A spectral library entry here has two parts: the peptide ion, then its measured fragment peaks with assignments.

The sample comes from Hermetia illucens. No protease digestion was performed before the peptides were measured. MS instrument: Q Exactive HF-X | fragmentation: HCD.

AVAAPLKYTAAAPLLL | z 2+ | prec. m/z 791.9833
110.072 ... 10
115.087 ... 5
116.071 ... 6
120.081 ... 11
129.102 ... 16
136.076 ... 18 = immonium Y
141.102 ... 6
143.118 ... 20 = a2
159.077 ... 7
159.092 ... 8
166.086 ... 7
169.098 ... 15
169.134 ... 14
171.113 ... 34 = b2
175.087 ... 14
183.150 ... 68
188.071 ... 9
197.129 ... 17
211.144 ... 100
221.092 ... 9
227.176 ... 5 = y2-H2O
229.119 ... 5
240.134 ... 9 = internal-AAP
242.150 ... 50 = b3
245.186 ... 35 = y2
249.087 ... 12
263.139 ... 5
268.165 ... 8
281.113 ... 9
282.181 ... 16 = internal-APL
283.179 ... 5
285.192 ... 11 = a4
313.188 ... 25 = b4
324.229 ... 36 = internal-PLL
339.242 ... 12 = internal-PLK
395.266 ... 5 = internal-APLL
455.324 ... 35 = y4
457.260 ... 6
484.781 ... 12 = b10-H2O++
493.785 ... 11 = b10++
523.323 ... 6 = b6
526.359 ... 5 = y5
529.308 ... 20 = b11++
564.823 ... 9 = b12++
606.327 ... 13
674.390 ... 7 = internal-PLKYTA
727.410 ... 5
745.426 ... 21
788.461 ... 5
798.459 ... 7
814.480 ... 5 = b8
816.463 ... 67
887.501 ... 21
913.518 ... 8
915.524 ... 6 = b9
958.539 ... 14
986.570 ... 12 = b10
1026.605 ... 11
1057.610 ... 15 = b11
1073.543 ... 8
1074.530 ... 5
1128.643 ... 55 = b12
1144.562 ... 6
1338.774 ... 5 = b14
Certainty: confident